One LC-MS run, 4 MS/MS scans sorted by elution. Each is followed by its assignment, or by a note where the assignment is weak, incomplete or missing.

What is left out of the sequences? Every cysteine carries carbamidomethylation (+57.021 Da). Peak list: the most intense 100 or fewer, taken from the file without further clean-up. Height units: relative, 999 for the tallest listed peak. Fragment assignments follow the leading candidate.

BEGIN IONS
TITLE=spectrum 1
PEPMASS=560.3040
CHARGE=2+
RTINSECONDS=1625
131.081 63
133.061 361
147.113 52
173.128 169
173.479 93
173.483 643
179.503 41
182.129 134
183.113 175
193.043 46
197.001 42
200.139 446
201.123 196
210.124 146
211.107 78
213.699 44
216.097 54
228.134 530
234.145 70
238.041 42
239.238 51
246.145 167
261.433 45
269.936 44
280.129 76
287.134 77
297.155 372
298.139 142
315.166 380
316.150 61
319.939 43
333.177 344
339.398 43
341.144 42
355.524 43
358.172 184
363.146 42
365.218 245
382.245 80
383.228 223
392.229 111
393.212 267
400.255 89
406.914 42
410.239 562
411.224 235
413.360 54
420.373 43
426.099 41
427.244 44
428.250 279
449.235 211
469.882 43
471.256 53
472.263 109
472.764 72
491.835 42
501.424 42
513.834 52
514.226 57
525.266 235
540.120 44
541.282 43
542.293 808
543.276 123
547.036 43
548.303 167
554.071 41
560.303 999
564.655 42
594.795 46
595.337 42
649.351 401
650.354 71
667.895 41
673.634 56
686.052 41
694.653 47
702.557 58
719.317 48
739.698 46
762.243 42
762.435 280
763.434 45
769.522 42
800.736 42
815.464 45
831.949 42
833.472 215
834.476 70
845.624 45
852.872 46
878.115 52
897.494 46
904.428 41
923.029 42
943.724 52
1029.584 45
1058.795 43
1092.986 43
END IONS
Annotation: 560.303 p++ | 649.351 y6 | 762.435 y7 | 833.472 y8 | 449.235 y4 | 358.172 b4 | 548.303 y5 | 472.263 y9-H2O++ | 287.134 b3 | 472.764 y9-H2O++ 13C | 650.354 y6 13C | 834.476 y8 13C | 234.145 y2 | 131.081 a2 | 471.256 b5 | 147.113 y1 | 815.464 y8-H2O | 763.434 y7 13C | 341.144 b4-NH3
Proposed peptide: ASQALTVSQSK
Probability: 99%
Theoretical neutral mass: 1118.5932 Da
Explained intensity: 24%
Bond coverage: 7 of 10
From protein: Low-CO2 inducible protein LCIC (LciC, Q75NZ1)
Residues: 40-50
Neutral mass: 1118.593 Da
Stretches of unproven order: A1-Q3, S8-Q9

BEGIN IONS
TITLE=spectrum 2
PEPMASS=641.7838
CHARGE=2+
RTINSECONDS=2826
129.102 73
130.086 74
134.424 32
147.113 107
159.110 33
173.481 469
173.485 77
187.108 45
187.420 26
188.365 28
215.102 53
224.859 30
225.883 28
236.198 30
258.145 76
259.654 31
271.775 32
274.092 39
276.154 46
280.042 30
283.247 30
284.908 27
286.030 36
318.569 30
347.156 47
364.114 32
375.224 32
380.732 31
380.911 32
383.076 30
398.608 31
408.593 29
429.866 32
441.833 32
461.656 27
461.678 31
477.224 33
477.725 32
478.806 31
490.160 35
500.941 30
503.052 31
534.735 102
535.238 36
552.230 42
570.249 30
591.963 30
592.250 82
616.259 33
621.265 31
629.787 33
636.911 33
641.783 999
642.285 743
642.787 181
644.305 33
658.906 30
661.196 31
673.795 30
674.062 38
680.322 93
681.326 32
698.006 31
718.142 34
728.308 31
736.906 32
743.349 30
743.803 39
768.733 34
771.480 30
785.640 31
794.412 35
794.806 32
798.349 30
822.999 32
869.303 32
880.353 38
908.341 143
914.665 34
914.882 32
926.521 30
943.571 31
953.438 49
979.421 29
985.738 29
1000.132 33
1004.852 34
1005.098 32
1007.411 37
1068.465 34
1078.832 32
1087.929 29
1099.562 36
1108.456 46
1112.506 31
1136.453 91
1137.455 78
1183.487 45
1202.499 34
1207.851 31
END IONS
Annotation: 641.783 p++ | 642.285 p++ 13C | 642.787 p++ 13C2 | 908.341 b8 | 147.113 y1 | 534.735 y9++ | 680.322 y6 | 1136.453 b10 | 592.250 y10++ | 1137.455 b10 13C | 258.145 y2-H2O | 130.086 y1-NH3 | 129.102 y1-H2O | 215.102 b2 | 953.438 y8 | 276.154 y2 | 1108.456 a10 | 187.108 a2 | 1183.487 y10 | 880.353 a8 | 1007.411 b9 | 535.238 y9++ 13C | 490.160 b4 | 1068.465 y9 | 477.224 y8++ | 681.326 y6 13C | 477.725 y8++ 13C | 375.224 y3 | 979.421 a9
Proposed peptide: VDDCIGPEVEK + a sodium ion in place of a proton (+21.982 Da) (site open)
Probability: 90%
Neutral mass: 1281.553 Da

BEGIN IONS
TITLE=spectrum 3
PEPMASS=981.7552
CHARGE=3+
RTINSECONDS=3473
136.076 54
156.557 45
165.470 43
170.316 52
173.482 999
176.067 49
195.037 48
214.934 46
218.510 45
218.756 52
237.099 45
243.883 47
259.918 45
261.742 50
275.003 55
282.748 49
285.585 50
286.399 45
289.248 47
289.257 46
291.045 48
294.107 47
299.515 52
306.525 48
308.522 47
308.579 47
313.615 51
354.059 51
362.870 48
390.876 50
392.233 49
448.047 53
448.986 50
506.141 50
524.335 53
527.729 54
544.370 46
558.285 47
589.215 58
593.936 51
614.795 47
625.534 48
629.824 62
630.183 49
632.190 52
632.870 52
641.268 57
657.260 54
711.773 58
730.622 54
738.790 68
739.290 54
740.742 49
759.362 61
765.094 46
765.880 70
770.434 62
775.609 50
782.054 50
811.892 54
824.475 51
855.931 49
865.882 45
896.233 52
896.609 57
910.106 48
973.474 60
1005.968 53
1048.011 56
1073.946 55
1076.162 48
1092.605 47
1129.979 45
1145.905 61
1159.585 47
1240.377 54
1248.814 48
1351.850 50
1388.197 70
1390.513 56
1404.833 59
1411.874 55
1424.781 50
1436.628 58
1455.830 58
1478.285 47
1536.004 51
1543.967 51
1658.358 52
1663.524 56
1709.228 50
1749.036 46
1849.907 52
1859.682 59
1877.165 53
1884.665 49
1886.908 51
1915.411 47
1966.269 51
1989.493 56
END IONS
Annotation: 738.790 b13++ | 759.362 y8 | 136.076 imm(Y) | 739.290 b13++ 13C | 657.260 b12++ | 558.285 y5
Proposed peptide: VEEVHSTGDEDDYVYSATADGSGPAQDK picked at isotope +1
Probability: 60%
Neutral mass: 2942.244 Da (M+1 peak)

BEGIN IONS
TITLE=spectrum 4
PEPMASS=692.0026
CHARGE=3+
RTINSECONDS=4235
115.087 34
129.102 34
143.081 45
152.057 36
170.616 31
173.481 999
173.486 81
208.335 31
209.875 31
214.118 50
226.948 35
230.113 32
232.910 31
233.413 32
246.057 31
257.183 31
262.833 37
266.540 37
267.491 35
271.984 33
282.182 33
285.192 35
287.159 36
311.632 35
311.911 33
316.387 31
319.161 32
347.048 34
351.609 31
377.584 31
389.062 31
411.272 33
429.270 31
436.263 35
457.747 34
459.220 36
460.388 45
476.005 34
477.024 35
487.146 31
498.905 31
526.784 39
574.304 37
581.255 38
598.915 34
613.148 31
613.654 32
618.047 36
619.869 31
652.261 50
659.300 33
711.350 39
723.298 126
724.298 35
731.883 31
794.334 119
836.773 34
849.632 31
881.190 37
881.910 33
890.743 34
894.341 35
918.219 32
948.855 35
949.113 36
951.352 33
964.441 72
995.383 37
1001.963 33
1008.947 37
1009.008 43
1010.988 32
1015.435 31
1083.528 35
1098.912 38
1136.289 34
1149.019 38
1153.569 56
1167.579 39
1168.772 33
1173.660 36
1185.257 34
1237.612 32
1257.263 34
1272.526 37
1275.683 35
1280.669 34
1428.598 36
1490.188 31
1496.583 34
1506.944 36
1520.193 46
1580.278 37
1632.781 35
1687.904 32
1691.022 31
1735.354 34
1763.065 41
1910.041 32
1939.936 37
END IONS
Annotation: 723.298 y6 | 794.334 y7 | 964.441 y9 | 214.118 b3 | 652.261 y5 | 143.081 b2 | 1167.579 b12 | 459.220 y4-CH4SO | 1632.781 y15 | 724.298 y6 13C | 1280.669 b13 | 129.102 y1-H2O | 115.087 a2 | 659.300 y6-CH4SO
Proposed peptide: AAAVEAKPDWAGLAAEM[Oxidation]DNK
Probability: 90%
Theoretical neutral mass: 2072.9837 Da
Explained intensity: 16%
Bond coverage: 8 of 19
Neutral mass: 2072.986 Da
Stretches of unproven order: V4-E5, A6-A11, E16-K20

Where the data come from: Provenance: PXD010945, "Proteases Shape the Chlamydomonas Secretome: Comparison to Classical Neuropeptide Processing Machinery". The specimen is from Chlamydomonas reinhardtii. The sample: material: soluble secretome of mating gametes; extract: SDS-PAGE gel slice, tryptic digest. The enzyme used for digestion was trypsin. Mass spectrometer: Orbitrap Fusion. Fragmentation method: HCD.